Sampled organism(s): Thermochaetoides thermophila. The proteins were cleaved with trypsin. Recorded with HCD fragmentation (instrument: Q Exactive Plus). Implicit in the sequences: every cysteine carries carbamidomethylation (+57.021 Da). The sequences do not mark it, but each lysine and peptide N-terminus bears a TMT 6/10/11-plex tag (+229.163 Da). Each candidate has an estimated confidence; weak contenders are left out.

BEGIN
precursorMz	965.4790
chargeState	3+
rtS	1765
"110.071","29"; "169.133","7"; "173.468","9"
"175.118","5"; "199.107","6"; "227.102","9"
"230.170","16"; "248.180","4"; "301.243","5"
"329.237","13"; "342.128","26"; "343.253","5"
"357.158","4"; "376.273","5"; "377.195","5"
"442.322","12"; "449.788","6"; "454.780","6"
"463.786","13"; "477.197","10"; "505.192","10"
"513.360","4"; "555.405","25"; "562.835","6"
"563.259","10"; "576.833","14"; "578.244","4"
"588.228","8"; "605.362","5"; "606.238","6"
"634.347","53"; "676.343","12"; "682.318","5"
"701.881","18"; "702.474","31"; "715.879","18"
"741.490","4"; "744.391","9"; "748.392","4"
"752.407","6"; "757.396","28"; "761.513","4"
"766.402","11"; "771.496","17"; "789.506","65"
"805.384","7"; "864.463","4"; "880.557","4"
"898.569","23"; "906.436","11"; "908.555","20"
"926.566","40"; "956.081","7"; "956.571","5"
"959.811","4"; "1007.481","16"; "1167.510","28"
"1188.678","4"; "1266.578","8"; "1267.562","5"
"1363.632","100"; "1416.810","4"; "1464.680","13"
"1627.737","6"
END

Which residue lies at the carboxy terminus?
Arginine, written R.

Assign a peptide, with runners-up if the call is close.
VILFSHPEDYTPVCTTELGEMAR
Assignment confidence: 99%

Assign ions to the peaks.
* 110.071 = imm(H)
* 175.118 = y1
* 199.107 = int(TP)
* 227.102 = int(PE)
* 230.170 = cleaved tag
* 301.243 = a1
* 329.237 = b1
* 342.128 = int(PED)
* 357.158 = int(PVC)
* 377.195 = y3
* 442.322 = b2
* 454.780 = b6-H2O(2+)
* 463.786 = b6(2+)
* 477.197 = int(DYTP)
* 505.192 = int(PEDY)
* 555.405 = b3
* 563.259 = y5
* 576.833 = b8(2+)
* 606.238 = int(PEDYT)
* 634.347 = b9(2+)
* 676.343 = y6
* 682.318 = y12(2+)
* 702.474 = b4
* 715.879 = b10(2+)
* 757.396 = b11-H2O(2+)
* 761.513 = a5
* 766.402 = b11(2+)
* 771.496 = b5-H2O
* 789.506 = b5
* 805.384 = y7
* 864.463 = b13(2+)
* 898.569 = a6
* 906.436 = y8
* 908.555 = b6-H2O
* 926.566 = b6
* 959.811 = parent-NH3(3+)
* 1007.481 = y9
* 1167.510 = y10
* 1266.578 = y11
* 1363.632 = y12
* 1464.680 = y13
* 1627.737 = y14